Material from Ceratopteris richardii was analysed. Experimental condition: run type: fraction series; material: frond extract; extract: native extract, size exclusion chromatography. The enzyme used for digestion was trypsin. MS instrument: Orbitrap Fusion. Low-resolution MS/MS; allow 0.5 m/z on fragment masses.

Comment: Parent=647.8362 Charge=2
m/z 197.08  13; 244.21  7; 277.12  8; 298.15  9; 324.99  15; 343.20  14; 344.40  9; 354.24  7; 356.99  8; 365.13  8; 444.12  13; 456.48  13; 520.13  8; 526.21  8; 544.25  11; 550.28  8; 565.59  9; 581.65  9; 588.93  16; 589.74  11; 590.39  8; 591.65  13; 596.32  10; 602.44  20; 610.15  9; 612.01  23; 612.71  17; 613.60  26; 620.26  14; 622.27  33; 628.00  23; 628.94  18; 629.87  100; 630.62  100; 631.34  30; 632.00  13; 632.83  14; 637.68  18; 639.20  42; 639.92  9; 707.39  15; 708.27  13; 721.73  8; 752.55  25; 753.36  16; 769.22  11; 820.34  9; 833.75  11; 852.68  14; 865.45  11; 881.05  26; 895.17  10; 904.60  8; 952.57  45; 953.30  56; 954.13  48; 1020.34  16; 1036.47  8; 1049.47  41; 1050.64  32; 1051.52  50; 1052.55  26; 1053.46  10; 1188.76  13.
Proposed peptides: {"DKVSIYGNGDVK": "high"}
Elemental formula: C56H91N15O20
Monoisotopic mass: 1293.6565 Da
Cleavages seen: 6 of 11
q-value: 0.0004
Residues whose order the peaks leave open: Y6-D10, V11-K12
Fragment annotation:
m/z 197.08  13 <?>; 244.21  7 <b2>; 277.12  8 <?>; 298.15  9 <?>; 324.99  15 <?>; 343.20  14 <b3>; 344.40  9 <?>; 354.24  7 <?>; 356.99  8 <?>; 365.13  8 <?>; 444.12  13 <?>; 456.48  13 <?>; 520.13  8 <?>; 526.21  8 <b5-NH3 or y10(2+)>; 544.25  11 <?>; 550.28  8 <?>; 565.59  9 <?>; 581.65  9 <?>; 588.93  16 <?>; 589.74  11 <?>; 590.39  8 <y11(2+)>; 591.65  13 <?>; 596.32  10 <?>; 602.44  20 <?>; 610.15  9 <?>; 612.01  23 <?>; 612.71  17 <?>; 613.60  26 <?>; 620.26  14 <?>; 622.27  33 <?>; 628.00  23 <?>; 628.94  18 <?>; 629.87  100 <?>; 630.62  100 <?>; 631.34  30 <?>; 632.00  13 <?>; 632.83  14 <?>; 637.68  18 <?>; 639.20  42 <parent-H2O(2+)>; 639.92  9 <?>; 707.39  15 <?>; 708.27  13 <?>; 721.73  8 <?>; 752.55  25 <y7>; 753.36  16 <y7 13C>; 769.22  11 <?>; 820.34  9 <?>; 833.75  11 <?>; 852.68  14 <?>; 865.45  11 <y8>; 881.05  26 <?>; 895.17  10 <?>; 904.60  8 <?>; 952.57  45 <y9>; 953.30  56 <?>; 954.13  48 <?>; 1020.34  16 <?>; 1036.47  8 <?>; 1049.47  41 <b10>; 1050.64  32 <b10 13C>; 1051.52  50 <y10>; 1052.55  26 <y10 13C>; 1053.46  10 <?>; 1188.76  13 <?>.